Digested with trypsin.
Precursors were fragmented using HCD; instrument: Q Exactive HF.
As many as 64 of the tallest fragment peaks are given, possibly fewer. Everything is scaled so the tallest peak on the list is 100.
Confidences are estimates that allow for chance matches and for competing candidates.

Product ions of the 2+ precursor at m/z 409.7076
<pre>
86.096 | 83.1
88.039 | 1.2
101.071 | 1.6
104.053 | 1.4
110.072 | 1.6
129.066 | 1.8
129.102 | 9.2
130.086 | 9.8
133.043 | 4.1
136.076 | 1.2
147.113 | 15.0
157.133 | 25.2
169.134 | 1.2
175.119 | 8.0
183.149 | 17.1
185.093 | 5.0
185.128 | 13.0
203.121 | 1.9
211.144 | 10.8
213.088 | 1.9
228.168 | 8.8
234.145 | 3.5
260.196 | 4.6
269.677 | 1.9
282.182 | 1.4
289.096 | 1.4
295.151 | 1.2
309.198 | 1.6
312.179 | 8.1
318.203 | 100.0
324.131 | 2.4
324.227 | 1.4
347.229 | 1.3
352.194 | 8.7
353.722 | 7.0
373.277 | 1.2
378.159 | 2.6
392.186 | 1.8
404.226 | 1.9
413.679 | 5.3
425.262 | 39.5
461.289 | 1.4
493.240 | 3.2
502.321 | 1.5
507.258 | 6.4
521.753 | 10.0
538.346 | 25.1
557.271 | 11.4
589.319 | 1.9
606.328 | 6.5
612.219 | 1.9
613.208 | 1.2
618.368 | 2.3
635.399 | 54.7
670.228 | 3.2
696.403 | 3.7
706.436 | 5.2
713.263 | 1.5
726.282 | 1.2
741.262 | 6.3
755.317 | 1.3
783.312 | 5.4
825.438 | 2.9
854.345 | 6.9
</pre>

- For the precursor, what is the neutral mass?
  817.401 Da. Working: subtract the proton mass 1.00728 from the m/z, then multiply by 2.

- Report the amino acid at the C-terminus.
  Lysine, K.

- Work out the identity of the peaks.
  147.113 y1 | 234.145 y2 | 347.229 y3 | 507.258 y4 | 606.328 y5 | 352.194 y6²⁺ | 213.088 b2 | 129.102 y1-H2O | 130.086 y1-NH3 | 295.151 y5-NH3²⁺ | 88.039 a1 | 185.093 a2 | 86.096 immonium L/I | 133.043 immonium C(cam)

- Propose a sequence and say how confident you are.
  DPVC[+57.0215]LSK - 0.99
Probably mixed in: LAPLLHR, 2+, precursor 410.26. Ions: 175.119 y1 | 185.128 b2 | 282.182 b3 | 312.179 y2 | 425.262 y3 | 538.346 y4 | 635.399 y5 | 706.436 y6